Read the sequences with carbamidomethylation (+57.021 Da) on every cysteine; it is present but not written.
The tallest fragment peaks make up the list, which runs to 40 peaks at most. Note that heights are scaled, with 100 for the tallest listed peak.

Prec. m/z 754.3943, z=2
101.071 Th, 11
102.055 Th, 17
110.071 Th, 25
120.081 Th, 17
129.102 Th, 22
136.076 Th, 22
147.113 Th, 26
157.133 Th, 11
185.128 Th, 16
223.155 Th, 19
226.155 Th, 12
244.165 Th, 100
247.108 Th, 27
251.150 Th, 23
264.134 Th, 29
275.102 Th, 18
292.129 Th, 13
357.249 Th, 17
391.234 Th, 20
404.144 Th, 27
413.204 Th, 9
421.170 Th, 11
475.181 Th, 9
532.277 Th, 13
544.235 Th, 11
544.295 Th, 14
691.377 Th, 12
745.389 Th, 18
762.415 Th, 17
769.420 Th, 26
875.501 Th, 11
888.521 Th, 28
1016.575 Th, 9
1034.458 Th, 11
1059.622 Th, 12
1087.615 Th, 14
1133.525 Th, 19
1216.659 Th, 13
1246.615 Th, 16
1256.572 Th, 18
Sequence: QYEAQGFEVVIPK, confident
PTMs: none; Molecular formula: C70H106N16O21
What each peak is:
101.071  a(1)
102.055  imm E
120.081  imm F
129.102  y(1)-H2O
136.076  imm Y
147.113  y(1)
226.155  y(2)-H2O
244.165  y(2)
264.134  a(2)
275.102  b(2)-NH3
292.129  b(2)
357.249  y(3)
404.144  b(3)-NH3
421.170  b(3)
475.181  b(4)-NH3
745.389  prec-H2O 2+
888.521  y(8)
1016.575  y(9)
1034.458  b(9)-H2O
1087.615  y(10)
1133.525  b(10)-H2O
1216.659  y(11)
1246.615  b(11)-H2O

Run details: Proteins were digested with trypsin. Tandem mass spectra were obtained on Orbitrap Exploris 480 by means of HCD fragmentation.